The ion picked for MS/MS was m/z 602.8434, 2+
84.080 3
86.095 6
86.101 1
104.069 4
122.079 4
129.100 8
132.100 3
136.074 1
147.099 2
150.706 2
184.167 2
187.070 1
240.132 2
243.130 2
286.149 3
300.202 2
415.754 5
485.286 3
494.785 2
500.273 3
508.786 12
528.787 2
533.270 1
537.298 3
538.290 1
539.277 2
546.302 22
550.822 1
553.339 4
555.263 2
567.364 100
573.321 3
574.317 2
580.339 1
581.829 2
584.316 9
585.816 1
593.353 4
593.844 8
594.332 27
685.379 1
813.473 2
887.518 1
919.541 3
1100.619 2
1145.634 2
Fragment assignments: y1+ 132.10, y8+ 919.54, b2+ 286.15, b6++ 415.75, b7+ 887.52, b8++ 508.79, b9++ 537.30, b5-NH3+ 685.38, b6-NH3+ 813.47, b8-NH3++ 500.27, b9-NH3++ 528.79, parent-H2O++ 593.84, parent-NH3++ 594.33, internal ERFL 546.30, immonium K-NH3 84.08, immonium L/I 86.10
Best candidate: RERFLKGEGL
Estimated confidence: almost certain, 99%
Other possibilities: none in contention
Mods: none
Formula: C53H89N17O15
Calculated monoisotopic mass: 1203.6724 Da
Precursor error: -0.1 ppm
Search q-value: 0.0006
Organism: Homo sapiens
Residues the ladder does not order: R1-E2, R3-K6

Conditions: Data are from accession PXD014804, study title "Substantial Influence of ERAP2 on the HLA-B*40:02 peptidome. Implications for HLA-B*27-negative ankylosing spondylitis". The sample under study is from Homo sapiens. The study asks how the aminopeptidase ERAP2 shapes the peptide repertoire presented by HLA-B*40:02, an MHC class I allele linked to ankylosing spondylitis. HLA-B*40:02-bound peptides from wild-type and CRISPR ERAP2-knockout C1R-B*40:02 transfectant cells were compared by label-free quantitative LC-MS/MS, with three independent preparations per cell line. No protease step here; the peptides were measured undigested. Instrument and fragmentation method: Q Exactive, HCD.